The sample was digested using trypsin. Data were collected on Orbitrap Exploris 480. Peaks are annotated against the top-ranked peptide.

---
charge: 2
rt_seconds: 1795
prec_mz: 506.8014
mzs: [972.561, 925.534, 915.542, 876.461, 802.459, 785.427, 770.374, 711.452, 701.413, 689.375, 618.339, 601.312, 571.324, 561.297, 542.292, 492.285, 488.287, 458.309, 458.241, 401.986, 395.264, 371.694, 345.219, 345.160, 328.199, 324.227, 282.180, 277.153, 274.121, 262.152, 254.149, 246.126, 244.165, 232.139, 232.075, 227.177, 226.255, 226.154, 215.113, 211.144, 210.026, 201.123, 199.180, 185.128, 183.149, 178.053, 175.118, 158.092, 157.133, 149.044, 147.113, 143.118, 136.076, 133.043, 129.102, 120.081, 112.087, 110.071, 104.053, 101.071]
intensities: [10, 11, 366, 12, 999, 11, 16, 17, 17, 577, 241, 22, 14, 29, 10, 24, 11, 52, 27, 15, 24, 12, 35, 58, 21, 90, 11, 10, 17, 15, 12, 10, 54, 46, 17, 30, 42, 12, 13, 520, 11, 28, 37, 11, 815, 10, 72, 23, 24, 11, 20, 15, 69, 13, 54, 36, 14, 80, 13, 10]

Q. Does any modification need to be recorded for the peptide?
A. Modified: yes (carbamidomethylation on C5).

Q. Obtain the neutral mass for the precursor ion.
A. With 1.00728 as the proton mass, (m/z − 1.00728) × 2 = 1011.588 Da.

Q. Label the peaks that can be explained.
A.
175.12	y1
232.14	y2
458.31	y4
618.34	y5
689.38	y6
802.46	y7
915.54	y8
211.14	b2
324.23	b3
395.26	b4
158.09	y1-NH3
215.11	y2-NH3
328.20	y3-NH3
601.31	y5-NH3
785.43	y7-NH3
183.15	a2
157.13	internal-LA-CO
185.13	internal-LA
199.18	internal-LL-CO
227.18	internal-LL
232.08	internal-AC(cam)
246.13	internal-C(cam)L-CO
274.12	internal-C(cam)L
345.16	internal-LAC(cam)
458.24	internal-LLAC(cam)
112.09	R-NH3 immonium
133.04	C(cam) immonium

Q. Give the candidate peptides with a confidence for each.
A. PLLAC(cam)LLGR (confidence 99%)

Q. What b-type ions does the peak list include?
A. b2, b3 and b4.

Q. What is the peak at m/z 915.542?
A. Ion: y8. m/z: 915.542. Corresponds to the last 8 residues (LLACLLGR), charge 1+.

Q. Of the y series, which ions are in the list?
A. y1, y2, y4, y5, y6, y7 and y8.

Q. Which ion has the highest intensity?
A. The signal at m/z 802.459 corresponds to y7, namely the last 7 residues (LACLLGR), charge 1+.